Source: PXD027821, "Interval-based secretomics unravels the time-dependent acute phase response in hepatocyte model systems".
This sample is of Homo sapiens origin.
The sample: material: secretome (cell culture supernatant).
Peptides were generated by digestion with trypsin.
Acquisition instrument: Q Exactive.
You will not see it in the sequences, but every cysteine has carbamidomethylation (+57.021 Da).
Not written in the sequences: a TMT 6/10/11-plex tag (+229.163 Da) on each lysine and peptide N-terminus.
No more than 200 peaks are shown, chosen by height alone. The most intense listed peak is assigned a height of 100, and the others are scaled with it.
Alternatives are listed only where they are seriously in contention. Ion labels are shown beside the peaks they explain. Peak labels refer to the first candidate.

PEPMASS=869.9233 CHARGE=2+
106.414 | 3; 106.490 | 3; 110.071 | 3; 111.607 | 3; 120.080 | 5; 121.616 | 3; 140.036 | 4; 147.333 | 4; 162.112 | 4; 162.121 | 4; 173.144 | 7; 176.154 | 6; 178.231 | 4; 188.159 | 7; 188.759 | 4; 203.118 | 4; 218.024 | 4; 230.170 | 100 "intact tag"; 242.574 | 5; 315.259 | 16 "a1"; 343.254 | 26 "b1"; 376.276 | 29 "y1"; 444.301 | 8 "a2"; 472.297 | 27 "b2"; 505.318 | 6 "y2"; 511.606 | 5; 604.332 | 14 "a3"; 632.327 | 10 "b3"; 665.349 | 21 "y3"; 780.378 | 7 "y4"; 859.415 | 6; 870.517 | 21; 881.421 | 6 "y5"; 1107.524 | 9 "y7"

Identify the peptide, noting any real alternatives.
#1 LECPETDCEK	confident, 99%

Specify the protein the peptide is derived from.
Interferon-induced protein with tetratricopeptide repeats 5 (IFIT5, Q13325), residues 135 to 144.

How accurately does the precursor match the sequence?
Theory gives m/z 869.9232; the error is then +0.1 ppm.